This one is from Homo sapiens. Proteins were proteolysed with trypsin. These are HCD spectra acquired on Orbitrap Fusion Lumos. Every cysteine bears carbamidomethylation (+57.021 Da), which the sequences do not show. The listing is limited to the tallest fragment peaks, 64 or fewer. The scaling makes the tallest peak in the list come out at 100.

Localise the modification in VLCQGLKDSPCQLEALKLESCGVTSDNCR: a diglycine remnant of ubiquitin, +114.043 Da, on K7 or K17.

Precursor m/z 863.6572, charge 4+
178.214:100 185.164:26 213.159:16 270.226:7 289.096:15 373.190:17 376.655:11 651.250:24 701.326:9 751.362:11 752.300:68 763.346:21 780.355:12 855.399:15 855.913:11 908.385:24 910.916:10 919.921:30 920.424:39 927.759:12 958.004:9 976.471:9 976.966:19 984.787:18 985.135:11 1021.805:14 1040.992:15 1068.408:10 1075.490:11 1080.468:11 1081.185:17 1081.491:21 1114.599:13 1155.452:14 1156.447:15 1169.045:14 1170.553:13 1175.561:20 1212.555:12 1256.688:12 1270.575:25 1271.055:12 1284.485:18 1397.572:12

Checked against y13(2+) at 763.346, y15(2+) at 855.399 and y16(2+) at 919.921: K7 fits, no fit for K17. Site = K7; peptide = VLCQGLK[GG]DSPCQLEALKLESCGVTSDNCR.

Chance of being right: 99%
Identified fragments: 185.164 [a2] | 213.159 [b2] | 289.096 [int(CQ)] | 373.190 [b3] | 376.655 [y6(2+)] | 651.250 [y5] | 752.300 [y6] | 763.346 [y13(2+)] | 855.399 [y15(2+)] | 908.385 [y8] | 910.916 [y16-H2O(2+)] | 919.921 [y16(2+)] | 920.424 [y16(2+) iso1] | 927.759 [y23(3+)] | 976.471 [y17(2+)] | 976.966 [y17(2+) iso1] | 1068.408 [y9] | 1080.468 [y27(3+)] | 1155.452 [y10] | 1156.447 [y10 iso1] | 1169.045 [y20(2+)] | 1212.555 [y21(2+)] | 1284.485 [y11] | 1397.572 [y12]